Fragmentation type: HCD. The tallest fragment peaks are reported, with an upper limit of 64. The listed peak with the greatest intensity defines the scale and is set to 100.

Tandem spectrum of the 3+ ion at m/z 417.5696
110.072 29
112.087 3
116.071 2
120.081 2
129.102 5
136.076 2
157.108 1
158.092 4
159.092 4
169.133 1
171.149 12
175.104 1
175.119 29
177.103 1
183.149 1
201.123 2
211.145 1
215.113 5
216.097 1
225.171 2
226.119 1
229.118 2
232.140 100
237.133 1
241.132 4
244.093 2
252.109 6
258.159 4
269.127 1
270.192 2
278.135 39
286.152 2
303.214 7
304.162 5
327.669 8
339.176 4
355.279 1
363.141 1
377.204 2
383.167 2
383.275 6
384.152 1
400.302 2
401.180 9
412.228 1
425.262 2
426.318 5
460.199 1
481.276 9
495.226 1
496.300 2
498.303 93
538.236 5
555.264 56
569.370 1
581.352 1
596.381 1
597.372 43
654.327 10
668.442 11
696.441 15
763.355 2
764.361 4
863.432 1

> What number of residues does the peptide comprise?
Length: 10 residues.

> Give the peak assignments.
175.12 y1 | 304.16 y2 | 555.26 y4 | 278.14 y4++ | 654.33 y5 | 327.67 y5++ | 377.20 y6++ | 270.19 b2 | 383.28 b3 | 498.30 b4 | 597.37 b5 | 696.44 b6 | 157.11 y1-H2O | 158.09 y1-NH3 | 286.15 y2-H2O | 401.18 y3-NH3 | 538.24 y4-NH3 | 269.13 y4-H2O++ | 481.28 b4-NH3 | 355.28 a3 | 668.44 a6 | 201.12 int. LD-CO | 216.10 int. NE-CO | 229.12 int. LD | 237.13 int. VH | 244.09 int. NE | 252.11 int. HN | 110.07 imm(H) | 112.09 imm(R-NH3)

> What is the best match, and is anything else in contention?
RLLDVVHNER, firm

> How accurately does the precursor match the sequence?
-1.7 ppm, based on a calculated m/z of 417.5703.